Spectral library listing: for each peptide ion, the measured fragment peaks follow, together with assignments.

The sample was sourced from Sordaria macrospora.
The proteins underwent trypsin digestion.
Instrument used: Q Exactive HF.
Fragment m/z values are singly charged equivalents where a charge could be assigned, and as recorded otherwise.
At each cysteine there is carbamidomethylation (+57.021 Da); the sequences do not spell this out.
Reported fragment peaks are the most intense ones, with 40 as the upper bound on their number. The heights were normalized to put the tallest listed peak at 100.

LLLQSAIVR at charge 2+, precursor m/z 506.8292
72.082	11	immonium V
84.045	4	immonium Q-17
84.082	6	?
86.097	100	immonium L/I
101.072	5	immonium Q
104.053	3	?
110.072	6	?
120.081	10	?
129.066	4	?
129.103	8	?
130.087	4	?
131.118	6	?
136.076	9	?
147.113	9	?
159.092	7	?
175.120	18	y1
183.150	4	?
185.165	3	int. IV-28
199.181	72	a2
201.124	3	?
213.160	4	int. IV
217.083	3	?
225.124	4	?
227.176	52	b2
242.150	13	int. LQ
257.162	3	y2-17
273.065	43	?
274.189	4	y2
291.077	5	?
295.165	3	?
387.271	3	y3
458.309	7	y4
486.293	3	?
545.342	46	y5
655.390	10	y6-18
656.376	9	y6-17
673.401	47	y6
768.474	4	y7-18
786.485	62	y7
899.572	7	y8
Conf.: 99%

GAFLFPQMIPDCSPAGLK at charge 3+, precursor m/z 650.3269
147.113	4	y1
173.129	20	?
200.140	12	?
201.124	9	?
213.087	4	int. PD
226.119	28	int. PQ
228.134	4	?
231.113	5	?
261.159	4	int. FL
276.135	21	b3
297.156	5	?
316.150	9	?
317.219	3	y3
339.202	4	int. PAGL
357.160	21	int. PQM
361.223	5	a4
373.188	5	int. FPQ
389.218	8	b4
442.249	4	?
470.246	6	int. PQMI
485.310	17	y5
504.226	4	int. FPQM
508.292	4	a5
531.291	6	?
536.290	6	b5
572.345	6	y6
646.315	7	?
732.371	17	y7
759.395	14	?
761.407	6	b7
798.346	4	?
847.402	12	y8
858.470	5	?
874.495	6	?
892.439	4	b8
944.452	100	y9
959.519	6	?
987.581	3	?
1057.534	5	y10
1102.601	8	?
Conf.: 99%

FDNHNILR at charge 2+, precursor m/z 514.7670
72.082	14	?
84.082	10	?
86.097	47	immonium L/I
87.056	18	immonium N
88.040	8	immonium D
110.072	32	immonium H
120.081	100	immonium F
129.103	14	?
130.087	7	?
136.076	24	?
147.113	14	?
158.092	9	y1-17
175.120	72	y1
194.057	8	?
202.083	9	int. DN-28
212.067	17	?
230.078	30	int. DN
233.166	8	?
252.110	8	int. NH
260.198	7	?
288.204	56	y2
302.976	10	?
349.151	14	a3
377.147	11	b3
401.288	41	y3
496.761	10	?
497.247	11	?
538.348	83	?
600.252	7	a5
618.337	35	?
628.251	16	b5
635.366	11	y5-17
652.391	70	y5
782.433	13	?
799.460	13	?
799.475	10	?
879.449	13	?
975.482	13	?
994.481	17	?
1011.505	46	?
Conf.: 85%

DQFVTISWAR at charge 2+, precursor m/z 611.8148
86.097	32	immonium L/I
88.040	5	a1
110.072	4	?
120.081	54	immonium F
129.066	5	?
129.103	8	?
133.061	40	?
136.076	18	?
159.092	4	immonium W
175.119	18	y1
201.124	4	int. VT
209.056	5	?
215.141	4	int. TI
216.098	7	a2
219.150	6	?
226.083	12	b2-18
227.067	18	b2-17
229.129	4	y2-17
233.165	34	?
244.093	100	b2
246.157	4	y2
261.160	11	?
265.118	5	?
293.113	4	?
346.139	6	?
355.069	8	?
357.069	8	?
374.135	5	b3-17
391.162	30	b3
432.237	6	y3
519.269	25	y4
538.238	5	?
555.268	62	?
632.353	20	y5
670.292	7	?
733.401	82	y6
799.332	7	?
832.469	49	y7
962.400	22	?
979.539	55	y8
Conf.: 99%